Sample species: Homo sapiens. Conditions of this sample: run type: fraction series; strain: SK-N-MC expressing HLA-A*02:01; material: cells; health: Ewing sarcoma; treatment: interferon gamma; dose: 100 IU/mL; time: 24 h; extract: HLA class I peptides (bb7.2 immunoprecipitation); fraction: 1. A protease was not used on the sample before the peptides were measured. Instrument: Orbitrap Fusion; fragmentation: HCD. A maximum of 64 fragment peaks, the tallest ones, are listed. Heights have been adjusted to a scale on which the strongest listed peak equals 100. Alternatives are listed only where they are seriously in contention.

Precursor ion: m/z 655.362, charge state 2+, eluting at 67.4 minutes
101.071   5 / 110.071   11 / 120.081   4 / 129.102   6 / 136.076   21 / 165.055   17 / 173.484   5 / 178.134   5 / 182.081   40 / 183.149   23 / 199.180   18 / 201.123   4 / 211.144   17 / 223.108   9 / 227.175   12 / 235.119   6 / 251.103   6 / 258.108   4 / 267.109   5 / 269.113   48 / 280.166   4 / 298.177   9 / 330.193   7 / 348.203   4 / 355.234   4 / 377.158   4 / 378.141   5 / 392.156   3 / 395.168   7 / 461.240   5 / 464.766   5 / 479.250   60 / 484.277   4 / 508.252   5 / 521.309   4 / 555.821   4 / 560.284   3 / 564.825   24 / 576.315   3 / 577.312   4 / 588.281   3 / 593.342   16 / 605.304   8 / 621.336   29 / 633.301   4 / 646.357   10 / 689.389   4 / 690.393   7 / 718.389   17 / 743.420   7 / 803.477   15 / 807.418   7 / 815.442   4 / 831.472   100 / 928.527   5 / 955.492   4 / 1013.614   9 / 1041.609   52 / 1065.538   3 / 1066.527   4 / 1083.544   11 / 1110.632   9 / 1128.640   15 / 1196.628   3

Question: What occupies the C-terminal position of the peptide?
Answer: It is tyrosine (Y).

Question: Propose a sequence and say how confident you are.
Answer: ILQEHPIPLSY
Conf.: 99%

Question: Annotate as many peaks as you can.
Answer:
  182.081 y1 +Y
  269.113 y2 +S
  479.250 y4 +PL
  689.389 y6 +PI
  955.492 y8 +EH
  1083.544 y9 +Q
  1196.628 y10 +L
  227.175 b2 +IL
  355.234 b3 +Q
  484.277 b4 +E
  621.336 b5 +H
  718.389 b6 +P
  831.472 b7 +I
  928.527 b8 +P
  464.766 b8(2+)
  1041.609 b9 +L
  521.309 b9(2+)
  1128.640 b10 +S
  564.825 b10(2+)
  251.103 y2-18
  461.240 y4-18
  1065.538 y9-18
  1066.527 y9-17
  1110.632 b10-18
  555.821 b10-18(2+)
  199.180 a2
  593.342 a5
  690.393 a6
  803.477 a7
  1013.614 a9
  646.357 precursor-18(2+)
  183.149 int PI-28
  201.123 int LS
  211.144 int PI
  235.119 int HP
  258.108 int QE
  267.109 int EH
  280.166 int PLS-18
  298.177 int PLS
  348.203 int HPI
  377.158 int QEH-18
  395.168 int QEH
  508.252 int LQEH
  101.071 immonium Q
  110.071 immonium H
  136.076 immonium Y

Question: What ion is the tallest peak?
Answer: The peak at m/z 831.472 belongs to b7, i.e. the first 7 residues (ILQEHPI), charge 1+.

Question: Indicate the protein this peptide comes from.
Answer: NACHT, LRR and PYD domains-containing protein 1 (NLRP1, Q9C000), residues 609 to 619.

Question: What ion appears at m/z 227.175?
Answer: The peak at m/z 227.175 belongs to b2, i.e. the first 2 residues (IL), charge 1+.

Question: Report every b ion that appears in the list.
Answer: b2, b3, b4, b5, b6, b7, b8, b9 and b10.